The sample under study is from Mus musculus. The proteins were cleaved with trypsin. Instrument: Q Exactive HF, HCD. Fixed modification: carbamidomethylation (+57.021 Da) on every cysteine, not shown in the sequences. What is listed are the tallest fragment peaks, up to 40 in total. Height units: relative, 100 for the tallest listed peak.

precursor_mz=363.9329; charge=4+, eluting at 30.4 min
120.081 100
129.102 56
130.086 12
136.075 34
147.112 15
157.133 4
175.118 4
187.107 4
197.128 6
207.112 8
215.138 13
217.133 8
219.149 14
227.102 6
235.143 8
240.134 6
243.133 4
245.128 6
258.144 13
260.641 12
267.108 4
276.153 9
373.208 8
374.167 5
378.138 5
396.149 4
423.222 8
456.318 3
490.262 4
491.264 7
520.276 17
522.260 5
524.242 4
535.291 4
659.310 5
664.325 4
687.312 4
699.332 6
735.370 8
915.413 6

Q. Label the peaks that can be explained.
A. 120.081 = F immonium; 129.102 = y1-H2O+; 130.086 = y1-NH3+; 136.075 = Y immonium; 147.112 = y1+; 217.133 = int(PF-CO); 219.149 = a2+; 245.128 = int(PF); 258.144 = y2-H2O+; 260.641 = y4++; 267.108 = int(EH); 276.153 = y2+; 374.167 = int(PFE); 378.138 = int(EEH-H2O); 396.149 = int(EEH); 423.222 = y3+; 520.276 = y4+; 522.260 = y8++; 524.242 = int(KEEH); 915.413 = y7+

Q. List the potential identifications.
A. FVYKEEHPFEK
Confidence: 0.99